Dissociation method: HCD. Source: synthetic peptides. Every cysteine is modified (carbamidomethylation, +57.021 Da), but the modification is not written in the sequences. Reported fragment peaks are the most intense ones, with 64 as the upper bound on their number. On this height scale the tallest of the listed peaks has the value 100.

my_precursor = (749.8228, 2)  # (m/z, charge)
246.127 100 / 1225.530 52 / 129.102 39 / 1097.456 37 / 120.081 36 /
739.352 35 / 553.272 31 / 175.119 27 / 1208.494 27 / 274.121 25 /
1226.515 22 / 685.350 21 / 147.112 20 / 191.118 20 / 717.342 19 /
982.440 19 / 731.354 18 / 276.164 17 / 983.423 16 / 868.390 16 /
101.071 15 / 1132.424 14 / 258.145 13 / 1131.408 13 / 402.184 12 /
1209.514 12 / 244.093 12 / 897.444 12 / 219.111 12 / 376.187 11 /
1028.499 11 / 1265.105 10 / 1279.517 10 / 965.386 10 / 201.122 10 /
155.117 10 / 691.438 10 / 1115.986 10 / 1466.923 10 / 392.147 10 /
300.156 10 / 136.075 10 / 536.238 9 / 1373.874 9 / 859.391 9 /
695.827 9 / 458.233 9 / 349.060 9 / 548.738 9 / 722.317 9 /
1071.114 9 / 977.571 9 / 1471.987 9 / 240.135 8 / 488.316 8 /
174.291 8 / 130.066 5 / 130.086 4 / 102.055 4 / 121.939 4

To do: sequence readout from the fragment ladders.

From precursor m/z 749.8228 and charge 2+, the neutral mass comes to 1497.631 Da.

y series from the C-terminal end, starting value H2O + H+ (19.018):
y1 175.119: +156.101 = R
y2 276.164: +101.045 = T
y4 553.272: +277.108 = tentatively N + Y, order unknown
y5 739.352: +186.080 = W
y6 868.390: +129.038 = E
y7 982.440: +114.050 = N
y8 1097.456: +115.016 = D
y9 1225.530: +128.074 = Q
Delta mass, final y ion to intact peptide (MH+): 273.11 = tentatively C(+57.02) + L/I, or S + W, order unknown

The b-ion series, read from the N-terminus, with a start of 1.007 (one proton):
b2 274.121: +273.114 = tentatively C(+57.02) + L/I, or S + W, order unknown
b3 402.184: +128.063 = Q

The steps fix <gap 273.114>QDNEW<gap 277.108>TR, where a mass stands for residues that they leave open.

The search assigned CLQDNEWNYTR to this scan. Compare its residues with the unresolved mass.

C(+57.02)L accounts for the 273.114 gap (calc. 273.115).
NY accounts for the 277.108 gap (calc. 277.106).
Whole peptide: calculated 1497.631 Da, measured 1497.631.

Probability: 99%
What each peak is: 101.071 -> Imm-Q; 102.055 -> Imm-E; 136.075 -> Imm-Y; 175.119 -> y1; 244.093 -> internal QD; 246.127 -> a2; 274.121 -> b2; 276.164 -> y2; 402.184 -> b3; 536.238 -> y4-17; 553.272 -> y4; 722.317 -> y5-17; 739.352 -> y5; 868.390 -> y6; 982.440 -> y7; 1097.456 -> y8; 1208.494 -> y9-17; 1225.530 -> y9